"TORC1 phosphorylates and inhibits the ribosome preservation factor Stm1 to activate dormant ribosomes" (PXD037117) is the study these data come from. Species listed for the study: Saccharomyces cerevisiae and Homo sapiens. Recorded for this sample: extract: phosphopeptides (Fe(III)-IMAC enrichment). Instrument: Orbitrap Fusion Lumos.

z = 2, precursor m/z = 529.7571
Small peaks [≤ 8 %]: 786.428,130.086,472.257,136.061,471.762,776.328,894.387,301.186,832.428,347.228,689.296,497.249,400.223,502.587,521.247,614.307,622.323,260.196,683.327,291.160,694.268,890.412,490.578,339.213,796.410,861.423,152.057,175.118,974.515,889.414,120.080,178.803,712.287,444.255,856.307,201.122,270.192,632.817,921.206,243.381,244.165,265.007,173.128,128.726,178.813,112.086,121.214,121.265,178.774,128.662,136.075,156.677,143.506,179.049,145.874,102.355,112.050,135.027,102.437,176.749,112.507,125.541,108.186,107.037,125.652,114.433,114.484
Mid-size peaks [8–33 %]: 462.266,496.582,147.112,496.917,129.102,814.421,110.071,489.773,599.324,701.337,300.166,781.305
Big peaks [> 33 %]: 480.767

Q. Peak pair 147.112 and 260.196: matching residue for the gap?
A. Taking the difference yields 113.084, in agreement with leucine or isoleucine (L/I), residue mass 113.084.

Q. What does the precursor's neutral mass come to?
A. 1057.500 Da, calculated as (m/z − 1.00728) × 2.

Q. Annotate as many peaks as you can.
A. y1+ = 147.112; y2+ = 260.196; y3+ = 347.228; y6+ = 622.323; b2+ = 270.192; b6+ = 712.287; y1-H2O+ = 129.102; y1-NH3+ = 130.086; b3-H3PO4+ = 339.213; b6-H3PO4+ = 614.307; b6-H2O+ = 694.268; b7-H3PO4+ = 701.337; b7-H2O+ = 781.305; b8-H3PO4+ = 814.421; b8-H2O+ = 894.387; p-H3PO4++ = 480.767; p-NH3++ = 521.247; internal SL-CO = 173.128; internal SL = 201.122; immonium R-NH3 = 112.086

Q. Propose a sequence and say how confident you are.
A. RLS[+79.9663]GSMSLK, 0.95

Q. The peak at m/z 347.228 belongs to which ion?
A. That peak, m/z 347.228, is y3+: the last 3 residues (SLK), charge 1+.

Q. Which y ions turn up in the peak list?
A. y1, y2, y3 and y6.